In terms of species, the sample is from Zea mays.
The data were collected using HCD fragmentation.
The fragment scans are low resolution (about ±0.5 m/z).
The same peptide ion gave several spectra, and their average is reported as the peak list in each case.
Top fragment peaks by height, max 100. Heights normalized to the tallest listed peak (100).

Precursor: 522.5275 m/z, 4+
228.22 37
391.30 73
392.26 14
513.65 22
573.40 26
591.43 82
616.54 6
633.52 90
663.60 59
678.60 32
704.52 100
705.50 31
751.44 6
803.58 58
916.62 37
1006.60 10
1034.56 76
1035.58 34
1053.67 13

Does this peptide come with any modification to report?
None.

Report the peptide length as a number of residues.
18 residues.

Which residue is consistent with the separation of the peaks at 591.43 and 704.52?
Difference 113.09, in line with leucine or isoleucine (L/I) (residue mass 113.08).

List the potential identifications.
VRDVYESGQHLVLVTTDR [99%]

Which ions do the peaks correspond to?
704.52 is y6 | 633.52 is b5 | 591.43 is y5 | 1034.56 is b9 | 391.30 is y3 | 663.60 is y12^2 | 803.58 is y7 | 228.22 is a2 | 916.62 is y8 | 1035.58 is b9 isotope | 705.50 is y6 isotope | 573.40 is y5-H2O or y15^3 | 392.26 is y3 isotope | 1053.67 is y9 | 1006.60 is a9 | 616.54 is b5-NH3

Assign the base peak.
The peak at m/z 704.52 comes from y6, that is, the last 6 residues (LVTTDR), charge 1+.

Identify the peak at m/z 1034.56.
The signal at m/z 1034.56 corresponds to b9, namely the first 9 residues (VRDVYESGQ), charge 1+.

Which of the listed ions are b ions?
b5 and b9.

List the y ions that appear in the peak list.
y3, y5, y6, y7, y8, y9 and y12.